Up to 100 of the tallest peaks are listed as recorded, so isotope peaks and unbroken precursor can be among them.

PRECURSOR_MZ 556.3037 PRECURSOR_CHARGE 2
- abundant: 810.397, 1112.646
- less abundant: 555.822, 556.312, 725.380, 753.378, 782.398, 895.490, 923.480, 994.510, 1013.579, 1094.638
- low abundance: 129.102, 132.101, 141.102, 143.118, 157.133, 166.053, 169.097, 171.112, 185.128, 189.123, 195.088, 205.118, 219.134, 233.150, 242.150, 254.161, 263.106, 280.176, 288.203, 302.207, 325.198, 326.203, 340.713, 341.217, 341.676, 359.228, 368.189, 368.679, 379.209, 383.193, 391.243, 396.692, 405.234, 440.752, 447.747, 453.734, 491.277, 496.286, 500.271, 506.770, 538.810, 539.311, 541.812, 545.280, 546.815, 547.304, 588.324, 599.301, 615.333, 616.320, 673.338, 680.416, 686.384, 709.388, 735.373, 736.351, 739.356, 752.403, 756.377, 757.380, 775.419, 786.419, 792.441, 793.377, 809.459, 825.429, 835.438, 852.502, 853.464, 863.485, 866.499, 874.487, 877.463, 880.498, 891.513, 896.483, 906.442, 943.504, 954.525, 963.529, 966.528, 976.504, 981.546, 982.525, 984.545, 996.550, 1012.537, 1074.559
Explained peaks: y2 +AV = 189.12 | y3 +I = 302.21 | y4 +G = 359.23 | y5 +H = 496.29 | y8 +RYQ = 943.50 | b2 +AP = 169.10 | b3 +R = 325.20 | b5 +YQ = 616.32 | b6 +H = 753.38 | b7 +G = 810.40 | b8 +I = 923.48 | b9 +A = 994.51 | y2-H2O = 171.11 | y4-H2O = 341.22 | b6-H2O = 735.37 | b6-NH3 = 736.35 | b6-H2O++ = 368.19 | b6-NH3++ = 368.68 | b7-NH3 = 793.38 | b8-NH3++ = 453.73 | b9-H2O = 976.50 | a2 = 141.10 | a5 = 588.32 | a6 = 725.38 | a7 = 782.40 | a8 = 895.49 | a9 = 966.53 | int(IA-CO) = 157.13 | int(IA) = 185.13 | int(HG) = 195.09 | int(GIA) = 242.15 | int(PR) = 254.16 | int(HGIA) = 379.21 | int(PRYQ) = 545.28 | int(PRYQHG) = 739.36 | b3 M+1 = 326.20
Proposed peptide: APRYQHGIAV, 99%
Molecular formula: C50H78N16O13; Calculated monoisotopic mass: 1110.5934 Da; Precursor mass error: -0.5 ppm; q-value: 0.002; Neutral mass: 1110.593 Da

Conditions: Taxon: Homo sapiens. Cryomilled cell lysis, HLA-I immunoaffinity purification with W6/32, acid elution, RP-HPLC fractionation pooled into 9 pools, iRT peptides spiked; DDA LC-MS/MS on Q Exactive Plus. The sample: strain: C1R.B*07:02; material: B-lymphoblastoid cells; genotype: transfected with HLA-B*07:02; treatment: uninfected; extract: HLA class I peptides immunopurified with W6/32 antibody; fraction: pool 2. Digestion protocol: none (no protease).